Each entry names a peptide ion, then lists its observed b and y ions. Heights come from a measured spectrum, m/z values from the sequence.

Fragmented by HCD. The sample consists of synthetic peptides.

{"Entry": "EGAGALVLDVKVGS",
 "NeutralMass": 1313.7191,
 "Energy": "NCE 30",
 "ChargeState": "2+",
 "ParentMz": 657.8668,
 "peaks": [[106.050, 735, "y1"], [163.071, 735, "y2"], [187.071, 2942, "b2"], [258.108, 2206, "b3"], [262.140, 588, "y3"], [315.130, 2059, "b4"], [386.167, 4558, "b5"], [390.235, 7061, "y4"], [408.745, 294, "y8++"], [489.303, 5000, "y5"], [499.251, 3530, "b6"], [598.320, 1912, "b7"], [604.330, 5439, "y6"], [605.346, 1617, "b13++"], [717.414, 10000, "y7"], [816.483, 7646, "y8"], [826.430, 588, "b9"], [925.499, 441, "b10"], [929.567, 4119, "y9"], [1000.604, 1177, "y10"], [1053.594, 294, "b11"], [1057.625, 1471, "y11"]]}

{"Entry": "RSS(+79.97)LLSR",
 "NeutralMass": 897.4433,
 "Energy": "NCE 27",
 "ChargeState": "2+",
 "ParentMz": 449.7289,
 "peaks": [[175.119, 9800, "y1"], [244.140, 5601, "b2"], [262.151, 6602, "y2"], [375.235, 3799, "y3"], [411.139, 1200, "b3"], [488.319, 10000, "y4"], [637.307, 4800, "b5"], [655.317, 2000, "y5"], [742.349, 900, "y6"]]}

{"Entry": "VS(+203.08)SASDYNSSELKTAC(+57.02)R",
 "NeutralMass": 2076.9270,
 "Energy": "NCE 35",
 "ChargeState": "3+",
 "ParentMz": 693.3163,
 "peaks": [[175.119, 2200, "y1"], [335.150, 1700, "y2"], [406.187, 4099, "y3"], [507.234, 10000, "y4"], [526.264, 800, "y9++"], [583.285, 1899, "y10++"], [635.329, 6099, "y5"], [664.817, 5298, "y11++"], [722.330, 1000, "y12++"], [748.413, 4600, "y6"], [765.846, 6201, "y13++"], [801.365, 3301, "y14++"], [844.881, 4900, "y15++"], [877.456, 2900, "y7"], [964.488, 5698, "y8"], [1051.520, 7598, "y9"], [1165.563, 9302, "y10"], [1328.626, 5000, "y11"], [1443.653, 2500, "y12"], [1530.685, 3601, "y13"]]}

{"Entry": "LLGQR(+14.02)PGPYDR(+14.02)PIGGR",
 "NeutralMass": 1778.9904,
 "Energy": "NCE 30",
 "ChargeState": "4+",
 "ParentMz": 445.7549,
 "peaks": [[227.175, 200, "b2"], [250.153, 100, "y5++"], [335.211, 700, "y6++"], [456.921, 100, "y12+++"], [499.299, 500, "y5"], [499.608, 300, "y13+++"], [518.615, 10000, "y14+++"], [551.294, 300, "y10++"], [556.309, 5098, "y15+++"], [599.820, 1300, "y11++"]]}

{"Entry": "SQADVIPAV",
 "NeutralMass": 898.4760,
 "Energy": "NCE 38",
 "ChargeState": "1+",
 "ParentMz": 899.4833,
 "peaks": [[189.123, 600, "y2"], [216.098, 10000, "b2"], [286.176, 3601, "y3"], [287.135, 2500, "b3"], [402.162, 6802, "b4"], [501.230, 1400, "b5"]]}

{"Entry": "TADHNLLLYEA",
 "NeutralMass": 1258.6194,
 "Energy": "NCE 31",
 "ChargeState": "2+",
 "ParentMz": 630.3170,
 "peaks": [[219.098, 1400, "y2"], [382.161, 1400, "y3"], [383.198, 400, "b7++"], [425.178, 700, "b4"], [439.740, 500, "b8++"], [539.221, 1899, "b5"], [652.305, 5298, "b6"], [765.389, 9302, "b7"], [878.473, 10000, "b8"], [1041.536, 2400, "b9"]]}

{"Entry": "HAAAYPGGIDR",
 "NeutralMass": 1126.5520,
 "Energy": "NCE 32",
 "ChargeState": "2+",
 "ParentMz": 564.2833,
 "peaks": [[175.119, 2000, "y1"], [209.103, 10000, "b2"], [280.140, 1700, "b3"], [307.666, 100, "y6++"], [351.178, 2000, "b4"], [514.241, 1400, "b5"], [517.273, 300, "y5"], [614.326, 3601, "y6"], [777.389, 1300, "y7"], [848.426, 1801, "y8"], [919.463, 6001, "y9"], [990.500, 3000, "y10"]]}

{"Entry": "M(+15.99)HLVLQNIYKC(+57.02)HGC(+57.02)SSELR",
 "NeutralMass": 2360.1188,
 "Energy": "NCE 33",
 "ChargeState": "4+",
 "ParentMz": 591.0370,
 "peaks": [[175.119, 1200, "y1"], [285.102, 1300, "b2"], [288.203, 1801, "y2"], [398.186, 1000, "b3"], [466.208, 200, "y11+++"], [473.214, 500, "y8++"], [497.254, 2400, "b4"], [504.278, 200, "y4"], [553.229, 1100, "y9++"], [591.310, 10000, "y5"], [610.338, 900, "b5"], [617.277, 1500, "y10++"], [622.298, 200, "y15+++"], [655.321, 200, "y16+++"], [698.808, 4399, "y11++"], [738.397, 700, "b6"], [751.340, 700, "y6"], [755.350, 700, "y12++"], [808.362, 1801, "y7"], [812.372, 1300, "y13++"], [852.440, 1300, "b7"], [876.401, 300, "y14++"], [932.943, 500, "y15++"], [945.421, 1100, "y8"], [1105.451, 800, "y9"]]}

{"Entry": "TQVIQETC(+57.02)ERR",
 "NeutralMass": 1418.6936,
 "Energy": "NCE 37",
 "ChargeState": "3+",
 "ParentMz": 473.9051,
 "peaks": [[166.114, 600, "y2++"], [175.119, 3601, "y1"], [230.114, 7202, "b2"], [310.650, 200, "y4++"], [329.182, 700, "b3"], [331.220, 1899, "y2"], [361.174, 2500, "y5++"], [425.695, 1300, "y6++"], [460.263, 200, "y3"], [489.725, 5200, "y7++"], [546.267, 8999, "y8++"], [595.801, 10000, "y9++"], [620.293, 200, "y4"], [659.830, 700, "y10++"], [721.341, 400, "y5"], [850.384, 300, "y6"], [978.442, 300, "y7"]]}

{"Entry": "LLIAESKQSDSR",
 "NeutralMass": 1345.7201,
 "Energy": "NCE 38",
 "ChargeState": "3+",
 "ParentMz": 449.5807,
 "peaks": [[175.119, 900, "y1"], [227.175, 2800, "b2"], [262.151, 10000, "y2"], [360.685, 600, "y6++"], [377.178, 500, "y3"], [404.201, 1200, "y7++"], [464.210, 2400, "y4"], [468.723, 400, "y8++"], [504.241, 1600, "y9++"], [560.783, 600, "y10++"], [592.269, 4700, "y5"], [720.363, 1700, "y6"], [807.396, 3799, "y7"], [936.438, 2000, "y8"], [1007.475, 2200, "y9"]]}

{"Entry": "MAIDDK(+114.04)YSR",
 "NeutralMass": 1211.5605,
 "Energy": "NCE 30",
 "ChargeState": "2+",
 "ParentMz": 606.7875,
 "peaks": [[175.119, 600, "y1"], [203.085, 4700, "b2"], [262.151, 900, "y2"], [316.169, 500, "b3"], [334.180, 100, "y4++"], [391.693, 300, "y5++"], [425.214, 1400, "y3"], [431.196, 300, "b4"], [449.207, 600, "y6++"], [505.749, 2500, "y7++"], [541.267, 1000, "y8++"], [667.352, 1600, "y4"], [782.379, 3301, "y5"], [788.361, 100, "b6"], [897.406, 10000, "y6"], [1010.490, 5801, "y7"], [1081.527, 3101, "y8"]]}

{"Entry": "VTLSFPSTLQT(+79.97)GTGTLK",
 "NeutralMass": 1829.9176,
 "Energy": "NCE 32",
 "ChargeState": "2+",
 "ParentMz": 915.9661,
 "peaks": [[147.113, 900, "y1"], [201.123, 3401, "b2"], [260.197, 500, "y2"], [401.239, 1600, "b4"], [576.335, 2700, "y6"], [642.316, 4500, "y12++"], [715.850, 1400, "y13++"], [998.492, 700, "y9"], [1099.539, 1100, "y10"], [1283.624, 10000, "y12"], [1517.725, 700, "y14"]]}